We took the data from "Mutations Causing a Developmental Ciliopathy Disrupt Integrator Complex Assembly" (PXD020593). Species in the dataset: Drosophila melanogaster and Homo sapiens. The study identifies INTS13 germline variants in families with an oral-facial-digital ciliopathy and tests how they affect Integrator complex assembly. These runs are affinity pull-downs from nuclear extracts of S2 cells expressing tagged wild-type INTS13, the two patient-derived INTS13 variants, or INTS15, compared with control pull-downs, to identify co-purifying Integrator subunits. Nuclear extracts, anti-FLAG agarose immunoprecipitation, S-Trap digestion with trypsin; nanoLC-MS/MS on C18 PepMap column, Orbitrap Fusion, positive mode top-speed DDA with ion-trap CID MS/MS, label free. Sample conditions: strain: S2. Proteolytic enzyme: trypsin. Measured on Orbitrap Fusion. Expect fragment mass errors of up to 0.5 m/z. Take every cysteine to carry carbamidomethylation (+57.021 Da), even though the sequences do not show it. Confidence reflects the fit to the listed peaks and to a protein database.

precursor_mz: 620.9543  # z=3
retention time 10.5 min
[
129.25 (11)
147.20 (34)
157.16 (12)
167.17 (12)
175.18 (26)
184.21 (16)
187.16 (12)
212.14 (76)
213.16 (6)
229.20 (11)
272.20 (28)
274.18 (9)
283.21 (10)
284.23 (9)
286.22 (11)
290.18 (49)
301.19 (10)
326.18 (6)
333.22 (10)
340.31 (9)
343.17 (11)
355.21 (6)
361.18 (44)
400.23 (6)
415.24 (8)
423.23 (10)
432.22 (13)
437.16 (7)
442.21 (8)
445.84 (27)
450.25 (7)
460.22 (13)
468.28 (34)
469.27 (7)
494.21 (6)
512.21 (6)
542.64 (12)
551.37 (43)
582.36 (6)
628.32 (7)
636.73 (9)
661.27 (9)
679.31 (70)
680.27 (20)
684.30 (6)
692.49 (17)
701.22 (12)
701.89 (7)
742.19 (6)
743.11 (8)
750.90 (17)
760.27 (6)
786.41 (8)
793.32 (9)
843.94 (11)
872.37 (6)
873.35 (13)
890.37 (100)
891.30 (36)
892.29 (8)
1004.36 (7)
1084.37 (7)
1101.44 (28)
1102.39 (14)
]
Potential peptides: {"SSDAVEGNPNPNPNPSHK": "99%"}
PTMs: none | Molecular formula: C76H117N25O30 | Precursor error: +0.7 ppm | Explained intensity: 71% | Bonds covered: 13 of 17 | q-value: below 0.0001 | Source protein: Integrator complex subunit 14 (IntS14, Q9VPY0) | Organism: Drosophila melanogaster | Measured neutral mass: 1859.841 Da
Peaks accounted for:
  147.20 y1
  157.16 b2-H2O
  175.18 b2
  272.20 b3-H2O
  290.18 b3
  333.22 a4
  340.31 y6²⁺
  343.17 b4-H2O
  361.18 b4
  432.22 a5
  442.21 b5-H2O
  445.84 y8²⁺
  450.25 y4-H2O
  460.22 b5
  468.28 y4
  469.27 y4 13C
  551.37 y10²⁺
  582.36 y5
  636.73 y12²⁺
  661.27 y6-H2O
  679.31 y6
  680.27 y6 13C
  692.49 y13-H2O²⁺
  701.22 y13²⁺
  750.90 y14²⁺
  760.27 b8
  786.41 y15²⁺
  793.32 y7
  843.94 y16²⁺
  872.37 y8-H2O
  873.35 y8-NH3
  890.37 y8
  891.30 y8 13C
  1004.36 y9
  1101.44 y10
  1102.39 y10 13C